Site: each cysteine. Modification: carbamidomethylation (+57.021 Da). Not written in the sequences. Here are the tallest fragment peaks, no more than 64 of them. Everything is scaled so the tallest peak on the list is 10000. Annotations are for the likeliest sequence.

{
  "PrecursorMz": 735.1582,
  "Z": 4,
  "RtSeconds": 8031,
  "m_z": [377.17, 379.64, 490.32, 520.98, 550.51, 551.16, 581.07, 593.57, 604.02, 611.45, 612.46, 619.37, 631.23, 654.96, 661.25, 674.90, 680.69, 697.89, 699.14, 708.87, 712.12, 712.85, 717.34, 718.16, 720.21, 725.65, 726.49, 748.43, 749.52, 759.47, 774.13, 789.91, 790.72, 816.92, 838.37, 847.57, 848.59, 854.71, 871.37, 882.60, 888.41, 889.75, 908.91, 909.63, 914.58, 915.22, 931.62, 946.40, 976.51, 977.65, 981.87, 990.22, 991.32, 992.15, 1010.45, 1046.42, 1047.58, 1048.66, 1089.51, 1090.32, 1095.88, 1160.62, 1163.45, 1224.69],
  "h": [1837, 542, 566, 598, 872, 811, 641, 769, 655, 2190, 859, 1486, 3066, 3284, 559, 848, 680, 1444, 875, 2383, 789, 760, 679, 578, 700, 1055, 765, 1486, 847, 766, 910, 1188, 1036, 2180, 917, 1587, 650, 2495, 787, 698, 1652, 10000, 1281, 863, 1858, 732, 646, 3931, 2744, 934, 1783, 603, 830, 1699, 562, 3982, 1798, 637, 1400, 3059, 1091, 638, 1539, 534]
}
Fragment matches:
ion	m/z
y3	377.17
y4	490.32
y5	619.37
y6	748.43
y7	847.57
y8	976.51
y9	1047.58
y10	1160.62
y10++	581.07
b12++	674.90
b13++	725.65
b14++	789.91
b16++	889.75
b17++	946.40
b17+++	631.23
b18++	981.87
b18+++	654.96
b19++	1046.42
b19+++	697.89
b20++	1095.88
b21+++	774.13
b22++	1224.69
b23+++	854.71
b24+++	888.41
y6 isotope	749.52
y7 isotope	848.59
y8 isotope	977.65
y9 isotope	1048.66
ID: KGLNIELKPLELTEAQLAEVEELTEK (confident)
Calculated monoisotopic mass: 2936.5958 Da | Intensity explained: 59% | Backbone bonds with an ion: 12 of 25 | Organism: Staphylococcus aureus | Observed mass: 2936.604 Da | Stretches of unproven order: K1-L12, A15-Q16, E25-K26

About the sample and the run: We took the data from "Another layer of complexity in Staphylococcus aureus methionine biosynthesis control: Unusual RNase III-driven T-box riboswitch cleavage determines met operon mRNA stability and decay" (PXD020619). Source organism: Staphylococcus aureus subsp. aureus str. Newman. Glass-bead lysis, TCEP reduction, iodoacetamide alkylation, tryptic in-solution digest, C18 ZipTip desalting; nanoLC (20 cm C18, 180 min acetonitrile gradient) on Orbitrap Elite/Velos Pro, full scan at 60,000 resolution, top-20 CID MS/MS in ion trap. Conditions of this sample: strain: Newman; material: cells; medium: chemically defined medium without methionine; treatment: methionine addition after methionine deprivation; dose: 10 mM methionine; time: 60 min after methionine addition; method: Orbitrap Elite, label-free. Protease used: trypsin. Ion dissociation was performed by CID. Fragment m/z values are accurate only to about 0.5.